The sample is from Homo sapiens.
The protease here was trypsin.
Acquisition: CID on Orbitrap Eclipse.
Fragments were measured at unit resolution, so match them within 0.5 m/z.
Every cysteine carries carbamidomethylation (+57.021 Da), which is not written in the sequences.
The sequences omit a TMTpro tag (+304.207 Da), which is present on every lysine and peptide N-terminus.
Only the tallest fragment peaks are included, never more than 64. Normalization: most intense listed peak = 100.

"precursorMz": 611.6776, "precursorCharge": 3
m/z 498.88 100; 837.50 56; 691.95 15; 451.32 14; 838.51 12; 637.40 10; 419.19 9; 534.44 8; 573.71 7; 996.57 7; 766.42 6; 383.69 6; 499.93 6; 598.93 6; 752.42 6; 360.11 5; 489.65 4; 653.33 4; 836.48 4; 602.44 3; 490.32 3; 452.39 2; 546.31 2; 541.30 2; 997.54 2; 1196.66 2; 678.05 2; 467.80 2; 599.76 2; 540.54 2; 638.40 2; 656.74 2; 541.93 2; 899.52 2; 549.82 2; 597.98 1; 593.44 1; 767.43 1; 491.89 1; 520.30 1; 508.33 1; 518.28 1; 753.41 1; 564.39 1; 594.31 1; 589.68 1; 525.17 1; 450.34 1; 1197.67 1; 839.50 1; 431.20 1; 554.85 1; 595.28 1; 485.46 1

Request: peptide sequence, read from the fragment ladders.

Precursor m/z = 611.6776, charge = 3+, neutral mass = 1832.011 Da.

y ions: C-terminus first, starting mass water plus a proton (19.018):
y1 451.32: +432.30 = K(+304.21)
y2 637.40: +186.08 = W
y3 752.42: +115.02 = D
y5 996.57: +244.15 = a gap that could be D + E, or F + P, or L/I + M, or M(+15.99) + P
Between the last y ion and the whole peptide (MH+): 836.45 = a gap of unknown composition

Take a proton (1.007) as the start and read the b series from the N-terminus:
b2 490.32: +489.31 = a gap that could be A + N, or G + Q, after taking off the terminal +304.21
b3 653.33: +163.01 = Y
b4 766.42: +113.09 = L/I
b5 837.50: +71.08 = A
b ion 1196.66: +359.16 = a gap of unknown composition
End of the b ladder to MH+ - H2O: 618.35 = a gap that could be K(+304.21) + W

Result: (489.31 Da)YLA(244.15 Da)DWK, incomplete where a mass is shown. I and L are not distinguished.

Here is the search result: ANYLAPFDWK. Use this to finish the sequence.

489.31 Da is [TMTpro]-AN, whose residues add up to 489.287.
244.15 Da is PF, whose residues add up to 244.121.
Calculated mass 1832.012 Da; observed 1832.011 Da.

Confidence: secure, 99%
Peak labels: 498.88 -> y5^2, 837.50 -> b5, 691.95 -> b9^2, 451.32 -> y1, 838.51 -> b5+i, 637.40 -> y2, 419.19 -> b5^2, 534.44 -> y6^2, 996.57 -> y5, 766.42 -> b4, 598.93 -> b8^2, 752.42 -> y3, 653.33 -> b3, 490.32 -> b2, 452.39 -> y1+i, 541.30 -> b7^2, 997.54 -> y5+i, 1196.66 -> b8, 467.80 -> b6^2, 638.40 -> y2+i, 767.43 -> b4+i, 753.41 -> y3+i, 1197.67 -> b8+i